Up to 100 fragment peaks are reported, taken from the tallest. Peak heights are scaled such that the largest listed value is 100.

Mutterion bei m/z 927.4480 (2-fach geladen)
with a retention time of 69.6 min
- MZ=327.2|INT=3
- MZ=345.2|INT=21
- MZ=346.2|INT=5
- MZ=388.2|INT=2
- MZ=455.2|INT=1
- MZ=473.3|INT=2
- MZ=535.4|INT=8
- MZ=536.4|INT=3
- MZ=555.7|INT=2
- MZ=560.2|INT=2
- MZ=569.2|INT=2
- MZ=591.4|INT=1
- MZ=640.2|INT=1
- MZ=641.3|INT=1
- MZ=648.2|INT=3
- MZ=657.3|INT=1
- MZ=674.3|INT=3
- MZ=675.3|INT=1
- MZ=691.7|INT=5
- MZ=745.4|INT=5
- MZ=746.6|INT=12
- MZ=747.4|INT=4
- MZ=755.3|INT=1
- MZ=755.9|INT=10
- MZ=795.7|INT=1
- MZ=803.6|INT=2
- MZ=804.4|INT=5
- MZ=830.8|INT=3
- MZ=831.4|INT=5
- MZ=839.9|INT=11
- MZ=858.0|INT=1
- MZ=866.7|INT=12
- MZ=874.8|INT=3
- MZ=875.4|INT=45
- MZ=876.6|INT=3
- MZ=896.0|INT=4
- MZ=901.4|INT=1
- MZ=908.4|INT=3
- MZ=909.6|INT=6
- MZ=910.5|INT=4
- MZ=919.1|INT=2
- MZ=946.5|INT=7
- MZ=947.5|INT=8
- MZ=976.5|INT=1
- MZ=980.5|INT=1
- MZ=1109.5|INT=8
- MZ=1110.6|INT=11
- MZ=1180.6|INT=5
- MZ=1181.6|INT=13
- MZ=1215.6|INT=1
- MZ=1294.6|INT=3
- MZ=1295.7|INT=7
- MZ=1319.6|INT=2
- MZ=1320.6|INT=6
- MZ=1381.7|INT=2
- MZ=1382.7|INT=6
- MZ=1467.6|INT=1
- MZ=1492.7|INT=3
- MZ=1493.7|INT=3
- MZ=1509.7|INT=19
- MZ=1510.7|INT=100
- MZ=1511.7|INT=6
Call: [TMT6plex]-ASFPDQAYANSQPAAS (prob. 99%)
Mods: a TMT 6/10/11-plex tag on the N-terminus | Theoretical neutral mass: 1852.8794 Da | Precursor error: +1.1 ppm | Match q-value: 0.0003 | Protein match: Signaling threshold-regulating transmembrane adapter 1 (SIT1, Q9Y3P8) | Location: 181-196 | Organism: Homo sapiens | Order not shown by the fragments: A1-S2, P4-D5, P13-S16
Peak annotations: 327.2 y(4)-H2O | 345.2 y(4) | 388.2 b(2) | 473.3 y(5) | 535.4 b(3) | 536.4 b(3) iso1 | 560.2 y(6) | 674.3 y(7) | 675.3 y(7) iso1 | 745.4 y(8) | 747.4 b(5) | 875.4 b(6) | 876.6 b(6) iso1 | 908.4 y(9) | 946.5 b(7) | 1109.5 b(8) | 1180.6 b(9) | 1294.6 b(10) | 1319.6 y(13) | 1381.7 b(11) | 1492.7 b(12)-NH3 | 1493.7 b(12)-NH3 iso1 | 1509.7 b(12)

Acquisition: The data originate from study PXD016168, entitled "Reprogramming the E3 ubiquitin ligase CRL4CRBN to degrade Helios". Sample from Homo sapiens. Sample conditions: run type: fraction series; strain: Jurkat; material: cells; health: T-cell acute lymphoblastic leukemia cell line; time: 4 hours; tmt channels: vehicle (DMSO) x3, ALV1 1 µM, ALV2 1 µM; fraction: 7. Protease used: trypsin. MS/MS on Orbitrap Fusion Lumos, fragmentation by CID. Fragment m/z values are accurate only to about 0.5.